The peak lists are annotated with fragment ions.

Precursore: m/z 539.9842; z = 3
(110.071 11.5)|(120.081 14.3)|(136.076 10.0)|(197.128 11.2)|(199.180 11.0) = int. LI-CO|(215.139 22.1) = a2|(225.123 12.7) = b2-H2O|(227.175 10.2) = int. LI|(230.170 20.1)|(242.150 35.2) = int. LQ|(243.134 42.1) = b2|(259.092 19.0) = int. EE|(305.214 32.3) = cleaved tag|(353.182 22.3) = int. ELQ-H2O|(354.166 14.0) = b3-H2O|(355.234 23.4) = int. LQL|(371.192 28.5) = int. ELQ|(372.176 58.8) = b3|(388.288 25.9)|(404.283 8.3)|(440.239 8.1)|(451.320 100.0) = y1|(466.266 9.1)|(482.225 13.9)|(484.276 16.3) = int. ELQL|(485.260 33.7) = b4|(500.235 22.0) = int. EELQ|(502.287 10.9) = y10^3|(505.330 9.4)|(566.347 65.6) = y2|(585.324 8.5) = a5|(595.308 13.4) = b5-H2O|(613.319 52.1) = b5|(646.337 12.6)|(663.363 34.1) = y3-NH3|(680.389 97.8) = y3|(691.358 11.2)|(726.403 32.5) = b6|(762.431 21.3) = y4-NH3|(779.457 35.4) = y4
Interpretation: IEELQLIVNDK(+304.21)
Confidence in the match: 0.99
Modifications: a TMTpro tag on K11 | Molecular formula: C66[13C]7H125N15[15N]2O23 | Error: -0.1 ppm | Share of listed intensity explained: 84% | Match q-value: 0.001 | Source protein: 26S proteasome regulatory subunit 8 (Psmc5, P62196) | Residues whose order the peaks leave open: none

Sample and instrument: Derived from Mus musculus. Sample conditions: material: chondrocytes; extract: total protein (unenriched); fraction: 07. The digesting enzyme was trypsin. MS instrument: Orbitrap Fusion Lumos.